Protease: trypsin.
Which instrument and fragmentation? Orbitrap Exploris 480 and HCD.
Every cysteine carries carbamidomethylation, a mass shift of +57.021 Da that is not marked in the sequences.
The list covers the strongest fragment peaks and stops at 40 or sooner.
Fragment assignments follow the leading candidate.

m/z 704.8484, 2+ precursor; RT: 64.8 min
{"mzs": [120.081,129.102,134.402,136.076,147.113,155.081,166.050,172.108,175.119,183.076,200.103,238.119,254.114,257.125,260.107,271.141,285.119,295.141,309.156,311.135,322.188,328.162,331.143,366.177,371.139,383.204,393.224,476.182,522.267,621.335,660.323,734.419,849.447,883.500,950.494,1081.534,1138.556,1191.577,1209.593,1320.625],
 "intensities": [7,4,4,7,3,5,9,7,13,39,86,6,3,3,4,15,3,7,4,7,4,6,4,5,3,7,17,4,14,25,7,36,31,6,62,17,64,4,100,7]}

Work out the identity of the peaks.
175.119: y1 | 322.188: y2 | 393.224: y3 | 522.267: y4 | 621.335: y5 | 734.419: y6 | 849.447: y7 | 950.494: y8 | 1081.534: y9 | 1138.556: y10 | 1209.593: y11 | 200.103: b2 | 271.141: b3 | 328.162: b4 | 1191.577: y11-H2O | 1320.625: y12-NH3 | 660.323: y12-H2O++ | 183.076: b2-NH3 | 254.114: b3-NH3 | 311.135: b4-NH3 | 172.108: a2 | 257.125: int. QAG | 260.107: int. AGM | 120.081: F immonium

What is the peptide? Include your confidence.
AQAGMTDIVEAFR [near certain, 99%]

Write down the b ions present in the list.
b2, b3 and b4.

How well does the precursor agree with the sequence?
The expected m/z is 704.8481, making the error +0.4 ppm.